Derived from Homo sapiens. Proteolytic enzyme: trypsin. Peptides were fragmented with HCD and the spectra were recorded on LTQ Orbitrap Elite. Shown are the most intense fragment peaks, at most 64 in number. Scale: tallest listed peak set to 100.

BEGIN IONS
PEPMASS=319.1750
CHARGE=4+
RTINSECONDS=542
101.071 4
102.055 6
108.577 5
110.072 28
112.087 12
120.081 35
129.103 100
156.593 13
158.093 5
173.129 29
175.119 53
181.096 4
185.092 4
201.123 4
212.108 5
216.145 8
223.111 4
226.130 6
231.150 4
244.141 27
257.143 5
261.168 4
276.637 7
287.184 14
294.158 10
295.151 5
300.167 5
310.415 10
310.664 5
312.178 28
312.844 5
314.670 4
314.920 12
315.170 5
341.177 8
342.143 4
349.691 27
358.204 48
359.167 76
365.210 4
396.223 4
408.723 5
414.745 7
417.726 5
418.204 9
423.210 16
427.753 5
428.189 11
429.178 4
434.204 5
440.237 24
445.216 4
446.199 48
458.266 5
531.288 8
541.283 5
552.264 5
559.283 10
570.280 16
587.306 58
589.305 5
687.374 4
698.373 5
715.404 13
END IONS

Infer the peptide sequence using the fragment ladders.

Neutral mass 1272.671 Da (precursor m/z 319.1750, 4+).

Starting from water plus a proton (19.018), the y series reads from the C-terminus:
y1 175.119: +156.101 = R
y2 312.178: +137.059 = H
y3 440.237: +128.059 = Q
y4 587.306: +147.069 = F
y5 715.404: +128.098 = K
What is left from the last y ion to MH+: 558.27 = an unresolved gap

The b-ion series, read from the N-terminus, with a start of 1.007 (one proton):
b2 244.141: +243.134 = a gap (could be D + K, or R + S, in either order)
b3 359.167: +115.026 = D
b4 446.199: +87.032 = S
b5 559.283: +113.084 = L/I
b6 687.374: +128.091 = K

Combined: {243.134}DSLKFQHR. These steps give only the mass of each gap. Any L could be I.

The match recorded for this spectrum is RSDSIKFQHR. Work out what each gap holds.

RS weighs 243.133, for the gap of 243.134.
Total: 1272.669 Da calculated, 1272.671 Da from the precursor.

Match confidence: 99%
Identified fragments: imm. Q 101.07 | imm. H 110.07 | imm. R-17 112.09 | imm. F 120.08 | y(2)(2+) 156.59 | y(1)-17 158.09 | int(SI-28) 173.13 | y(1) 175.12 | int(SI) 201.12 | y(3)-17(2+) 212.11 | a(2) 216.15 | b(2)-18 226.13 | b(2) 244.14 | y(4)(2+) 294.16 | y(2)-17 295.15 | y(2) 312.18 | precursor-18(4+) 314.67 | precursor-17(4+) 314.92 | precursor-17(4+) 13C 315.17 | b(3)-17 342.14 | y(5)-17(2+) 349.69 | y(5)(2+) 358.20 | b(3) 359.17 | b(7)-18(2+) 408.72 | y(6)(2+) 414.75 | b(7)(2+) 417.73 | a(4) 418.20 | y(3)-17 423.21 | b(4)-18 428.19 | b(4)-17 429.18 | y(3) 440.24 | b(4) 446.20 | y(7)(2+) 458.27 | a(5) 531.29 | b(5) 559.28 | y(4)-17 570.28 | y(4) 587.31 | b(6) 687.37 | y(5)-17 698.37 | y(5) 715.40